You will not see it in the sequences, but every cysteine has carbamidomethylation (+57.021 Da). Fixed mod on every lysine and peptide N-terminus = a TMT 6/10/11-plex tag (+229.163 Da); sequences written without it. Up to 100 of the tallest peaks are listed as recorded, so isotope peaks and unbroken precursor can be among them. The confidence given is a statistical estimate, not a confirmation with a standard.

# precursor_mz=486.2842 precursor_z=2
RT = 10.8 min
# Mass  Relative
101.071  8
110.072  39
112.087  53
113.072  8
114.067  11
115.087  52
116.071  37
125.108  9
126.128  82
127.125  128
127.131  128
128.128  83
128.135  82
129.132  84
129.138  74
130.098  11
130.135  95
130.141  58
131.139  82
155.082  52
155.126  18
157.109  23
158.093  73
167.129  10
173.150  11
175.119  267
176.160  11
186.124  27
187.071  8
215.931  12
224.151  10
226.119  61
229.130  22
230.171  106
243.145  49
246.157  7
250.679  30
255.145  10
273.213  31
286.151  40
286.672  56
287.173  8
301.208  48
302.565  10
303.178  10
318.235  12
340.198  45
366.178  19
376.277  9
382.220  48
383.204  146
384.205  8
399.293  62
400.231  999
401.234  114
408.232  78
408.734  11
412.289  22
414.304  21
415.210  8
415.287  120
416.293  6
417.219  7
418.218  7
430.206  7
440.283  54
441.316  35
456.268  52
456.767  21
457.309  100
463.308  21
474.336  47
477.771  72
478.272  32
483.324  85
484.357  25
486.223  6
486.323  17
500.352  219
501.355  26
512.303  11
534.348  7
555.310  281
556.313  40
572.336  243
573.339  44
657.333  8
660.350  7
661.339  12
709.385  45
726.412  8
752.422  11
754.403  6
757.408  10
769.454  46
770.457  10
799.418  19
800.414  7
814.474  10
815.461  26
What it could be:
1) ARDPGAR | highly likely
Modifications: only the fixed ones | Chemical formula: C37[13C]4H71N14[15N]O12 | Precursor error: +2.8 ppm | Explained intensity: 71% | Bonds covered: 6 of 6 | Protein match: Apoptosis-inducing factor 1, mitochondrial (Aifm1, Q9Z0X1)
Explained peaks: 400.231 = y4, 555.310 = b3-NH3, 175.119 = y1, 572.336 = b3, 383.204 = y4-NH3, 127.125 = reporter ion, 127.131 = reporter ion, 401.234 = y4 isotope, 230.171 = whole tag, 457.309 = b2, 130.135 = reporter ion, 129.132 = reporter ion, 128.128 = reporter ion, 131.139 = reporter ion, 126.128 = reporter ion, 128.135 = reporter ion, 129.138 = reporter ion, 158.093 = y1-NH3, 477.771 = precursor-NH3²⁺, 226.119 = PGA internal, 130.141 = reporter ion, 440.283 = b2-NH3, 112.087 = immonium R-NH3, 155.082 = PG internal, 382.220 = y4-H2O, 301.208 = b1, 709.385 = b5-NH3, 573.339 = b3 isotope, 286.151 = y3-NH3, 556.313 = b3-NH3 isotope, 478.272 = precursor-NH3²⁺ isotope, 273.213 = a1, 157.109 = y1-H2O, 229.130 = y2-NH3, 303.178 = y3, 384.205 = y4-NH3 isotope, 726.412 = b5, 246.157 = y2

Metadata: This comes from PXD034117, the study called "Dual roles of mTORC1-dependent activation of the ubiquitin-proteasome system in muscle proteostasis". The sample derives from Mus musculus. Experimental condition: material: skeletal muscle. Enzyme: trypsin. Acquisition instrument: Q Exactive HF.